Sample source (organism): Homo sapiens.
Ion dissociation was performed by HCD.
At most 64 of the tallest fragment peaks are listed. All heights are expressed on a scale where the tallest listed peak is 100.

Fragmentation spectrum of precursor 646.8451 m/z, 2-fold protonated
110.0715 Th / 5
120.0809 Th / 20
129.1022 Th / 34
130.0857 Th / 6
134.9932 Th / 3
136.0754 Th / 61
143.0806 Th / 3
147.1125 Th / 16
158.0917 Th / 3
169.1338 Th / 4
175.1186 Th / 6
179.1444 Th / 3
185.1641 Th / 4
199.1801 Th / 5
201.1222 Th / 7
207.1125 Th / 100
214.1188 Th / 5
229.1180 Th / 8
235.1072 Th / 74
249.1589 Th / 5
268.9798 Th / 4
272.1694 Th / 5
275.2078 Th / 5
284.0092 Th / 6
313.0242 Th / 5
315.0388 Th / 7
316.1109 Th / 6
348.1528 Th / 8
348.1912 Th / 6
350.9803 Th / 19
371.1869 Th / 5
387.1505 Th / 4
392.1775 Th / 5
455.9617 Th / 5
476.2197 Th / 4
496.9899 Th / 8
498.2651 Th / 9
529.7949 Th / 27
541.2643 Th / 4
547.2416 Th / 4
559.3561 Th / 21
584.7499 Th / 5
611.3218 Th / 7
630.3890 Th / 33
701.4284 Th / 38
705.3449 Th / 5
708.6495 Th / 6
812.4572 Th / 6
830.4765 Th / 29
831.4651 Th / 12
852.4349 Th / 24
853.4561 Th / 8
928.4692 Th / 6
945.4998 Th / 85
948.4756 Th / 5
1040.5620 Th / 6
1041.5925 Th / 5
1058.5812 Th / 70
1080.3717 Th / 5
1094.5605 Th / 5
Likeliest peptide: AYLDEAAGNLKK 99%
Calculated monoisotopic mass: 1291.6772 Da
Precursor error: -1.2 ppm
Explained intensity: 74%
Taxon: Homo sapiens
Precursor neutral mass: 1291.676 Da
Ion assignments:
m/z 147.1125: y1
m/z 275.2078: y2
m/z 559.3561: y5
m/z 630.3890: y6
m/z 701.4284: y7
m/z 830.4765: y8
m/z 945.4998: y9
m/z 1058.5812: y10
m/z 529.7949: y10 2+
m/z 611.3218: y11 2+
m/z 235.1072: b2
m/z 348.1912: b3
m/z 129.1022: y1-H2O
m/z 130.0857: y1-NH3
m/z 812.4572: y8-H2O
m/z 928.4692: y9-NH3
m/z 1040.5620: y10-H2O
m/z 207.1125: a2
m/z 143.0806: internal AA
m/z 201.1222: internal LD-CO
m/z 229.1180: internal LD
m/z 316.1109: internal DEA
m/z 387.1505: internal DEAA
m/z 392.1775: internal YLD
m/z 136.0754: immonium Y